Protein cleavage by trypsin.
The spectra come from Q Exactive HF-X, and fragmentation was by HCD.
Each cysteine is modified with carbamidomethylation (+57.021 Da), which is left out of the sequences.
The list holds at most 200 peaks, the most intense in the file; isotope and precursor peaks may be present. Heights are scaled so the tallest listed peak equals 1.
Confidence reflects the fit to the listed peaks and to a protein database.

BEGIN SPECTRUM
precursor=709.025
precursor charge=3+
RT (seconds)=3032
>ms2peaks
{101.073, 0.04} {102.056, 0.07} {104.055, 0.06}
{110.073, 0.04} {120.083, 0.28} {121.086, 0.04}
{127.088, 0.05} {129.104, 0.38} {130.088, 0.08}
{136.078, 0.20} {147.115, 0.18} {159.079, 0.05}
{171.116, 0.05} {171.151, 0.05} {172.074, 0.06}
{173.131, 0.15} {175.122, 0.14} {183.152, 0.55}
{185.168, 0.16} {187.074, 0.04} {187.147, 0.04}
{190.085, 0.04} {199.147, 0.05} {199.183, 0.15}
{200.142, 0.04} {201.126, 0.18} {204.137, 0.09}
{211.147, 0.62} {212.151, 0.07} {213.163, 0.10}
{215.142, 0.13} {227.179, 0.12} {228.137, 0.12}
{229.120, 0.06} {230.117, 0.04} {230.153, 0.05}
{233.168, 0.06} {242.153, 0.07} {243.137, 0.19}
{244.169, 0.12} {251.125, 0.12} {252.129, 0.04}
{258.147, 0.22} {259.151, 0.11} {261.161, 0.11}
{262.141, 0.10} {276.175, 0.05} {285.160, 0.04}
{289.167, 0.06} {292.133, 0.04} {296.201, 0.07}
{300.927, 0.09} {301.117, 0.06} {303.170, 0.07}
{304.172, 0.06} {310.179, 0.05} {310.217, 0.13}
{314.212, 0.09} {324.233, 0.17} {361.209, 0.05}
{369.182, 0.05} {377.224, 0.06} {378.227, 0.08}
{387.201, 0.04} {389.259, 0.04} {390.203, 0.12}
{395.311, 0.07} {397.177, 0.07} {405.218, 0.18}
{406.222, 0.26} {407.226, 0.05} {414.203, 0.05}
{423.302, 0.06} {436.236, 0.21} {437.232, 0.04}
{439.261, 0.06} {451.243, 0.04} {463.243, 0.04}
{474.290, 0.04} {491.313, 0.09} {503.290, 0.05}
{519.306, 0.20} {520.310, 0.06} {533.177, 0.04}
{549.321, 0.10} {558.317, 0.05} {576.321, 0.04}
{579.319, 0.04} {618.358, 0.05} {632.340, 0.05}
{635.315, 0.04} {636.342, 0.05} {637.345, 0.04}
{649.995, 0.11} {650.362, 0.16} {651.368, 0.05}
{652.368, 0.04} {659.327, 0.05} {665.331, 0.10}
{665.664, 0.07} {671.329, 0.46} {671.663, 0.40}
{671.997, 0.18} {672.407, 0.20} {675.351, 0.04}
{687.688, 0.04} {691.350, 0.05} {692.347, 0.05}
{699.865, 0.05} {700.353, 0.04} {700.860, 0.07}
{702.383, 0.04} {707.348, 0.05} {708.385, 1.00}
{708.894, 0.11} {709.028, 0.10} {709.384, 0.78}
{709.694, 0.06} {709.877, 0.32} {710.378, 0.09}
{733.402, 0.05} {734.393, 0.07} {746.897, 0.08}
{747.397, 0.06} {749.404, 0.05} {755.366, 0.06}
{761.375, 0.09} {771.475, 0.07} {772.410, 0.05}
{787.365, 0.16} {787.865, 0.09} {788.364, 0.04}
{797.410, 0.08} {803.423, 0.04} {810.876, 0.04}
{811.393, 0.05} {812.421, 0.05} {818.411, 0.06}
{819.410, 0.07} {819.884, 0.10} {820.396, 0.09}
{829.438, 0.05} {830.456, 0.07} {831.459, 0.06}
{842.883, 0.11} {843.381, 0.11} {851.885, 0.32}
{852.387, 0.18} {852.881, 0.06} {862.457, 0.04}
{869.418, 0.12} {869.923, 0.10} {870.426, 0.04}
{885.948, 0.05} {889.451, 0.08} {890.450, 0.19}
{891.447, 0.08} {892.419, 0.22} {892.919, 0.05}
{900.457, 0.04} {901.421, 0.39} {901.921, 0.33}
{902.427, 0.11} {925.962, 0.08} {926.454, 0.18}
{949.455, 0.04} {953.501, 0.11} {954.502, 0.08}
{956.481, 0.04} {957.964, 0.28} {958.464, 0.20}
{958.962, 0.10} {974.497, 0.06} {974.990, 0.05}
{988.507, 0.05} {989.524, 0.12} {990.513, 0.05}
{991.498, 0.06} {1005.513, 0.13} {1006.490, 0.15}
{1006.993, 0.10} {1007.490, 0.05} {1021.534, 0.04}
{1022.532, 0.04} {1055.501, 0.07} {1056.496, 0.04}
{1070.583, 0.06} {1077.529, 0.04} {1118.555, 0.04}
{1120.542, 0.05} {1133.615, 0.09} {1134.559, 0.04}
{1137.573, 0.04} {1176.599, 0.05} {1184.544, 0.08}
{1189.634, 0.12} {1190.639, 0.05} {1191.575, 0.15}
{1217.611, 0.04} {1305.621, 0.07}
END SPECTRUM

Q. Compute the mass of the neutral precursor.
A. 2124.053 Da, i.e. (m/z − 1.00728) × 3.

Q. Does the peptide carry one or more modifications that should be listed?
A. Yes, the peptide bears oxidation on M12.

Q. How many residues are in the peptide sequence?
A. Length: 17 residues.

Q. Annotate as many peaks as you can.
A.
y1+ 175.122
y2+ 289.167
y3+ 436.236
y4+ 549.321
y6+ 797.410
y7+ 926.454
y8+ 1055.501
y9+ 1184.544
y11++ 707.348
y12++ 787.365
y13++ 851.885
y14++ 901.421
y15++ 957.964
y16++ 1006.490
y16+++ 671.329
b2+ 211.147
b3+ 324.233
b4+ 423.302
y6-H2O++ 390.203
y7-CH4SO+ 862.457
y8-CH4SO+ 991.498
y9-CH4SO+ 1120.542
y11-CH4SO++ 675.351
y12-CH4SO++ 755.366
y13-CH4SO++ 819.884
y13-H2O++ 842.883
y14-CH4SO++ 869.418
y14-H2O++ 892.419
y15-CH4SO++ 925.962
y15-NH3++ 949.455
y16-CH4SO++ 974.497
a2+ 183.152
prec-CH4SO+++ 687.688
prec+++ 709.028
int(PLV) 310.217
int(PLVE) 439.261
Imm-E 102.056
Imm-M 104.055
Imm-F 120.083
Imm-F 13C 121.086
b2+ 13C 212.151
y16+++ 13C 671.663
y16+++ 13C2 671.997
y12++ 13C 787.865
y12++ 13C2 788.364
y13-H2O++ 13C 843.381
y13++ 13C 852.387
y13++ 13C2 852.881
y14-CH4SO++ 13C 869.923
y14-CH4SO++ 13C2 870.426
y14-H2O++ 13C 892.919
y14++ 13C 901.921
y14++ 13C2 902.427
y15++ 13C 958.464
y15++ 13C2 958.962
y16++ 13C 1006.993
y16++ 13C2 1007.490
y8+ 13C 1056.496

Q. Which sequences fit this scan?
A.
1) LPLVECTKEEEM[+15.9949]TIFNR [99%]